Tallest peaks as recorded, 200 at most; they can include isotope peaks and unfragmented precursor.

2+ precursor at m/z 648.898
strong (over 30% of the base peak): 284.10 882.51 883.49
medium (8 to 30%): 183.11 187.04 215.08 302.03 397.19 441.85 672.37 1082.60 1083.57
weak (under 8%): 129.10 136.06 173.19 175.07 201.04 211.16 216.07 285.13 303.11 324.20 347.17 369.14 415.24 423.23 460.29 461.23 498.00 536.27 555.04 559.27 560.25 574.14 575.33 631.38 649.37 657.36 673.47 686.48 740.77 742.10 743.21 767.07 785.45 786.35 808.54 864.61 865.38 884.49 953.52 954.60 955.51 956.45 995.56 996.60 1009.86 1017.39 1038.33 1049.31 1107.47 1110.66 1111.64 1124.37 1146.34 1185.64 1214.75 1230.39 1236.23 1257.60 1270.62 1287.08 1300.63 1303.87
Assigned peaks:
- 882.51: y8
- 284.10: b3-H2O
- 883.49: y8 isotope
- 187.04: a2
- 302.03: b3
- 215.08: b2
- 441.85: y8^2
- 672.37: y6
- 1082.60: y10
- 1083.57: y10 isotope
- 397.19: b4-H2O
- 559.27: y5
- 460.29: y4
- 785.45: y7
- 175.07: y1
- 347.17: y3
- 995.56: y9
- 673.47: y6 isotope
- 786.35: y7 isotope
- 560.25: y5 isotope
- 996.60: y9 isotope
- 415.24: b4
- 461.23: y4 isotope
Best candidate: DVSLPILVLTAR, probability 99%
PTMs: none
Chemical formula: C59H105N15O17
Bond coverage: 9 of 11
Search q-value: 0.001
Neutral mass: 1295.781 Da
Peptide ends: one end was not made by the enzyme

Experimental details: The sample was digested using trypsin. Instrument: Orbitrap Fusion, HCD. Low-resolution MS/MS; allow 0.5 m/z on fragment masses.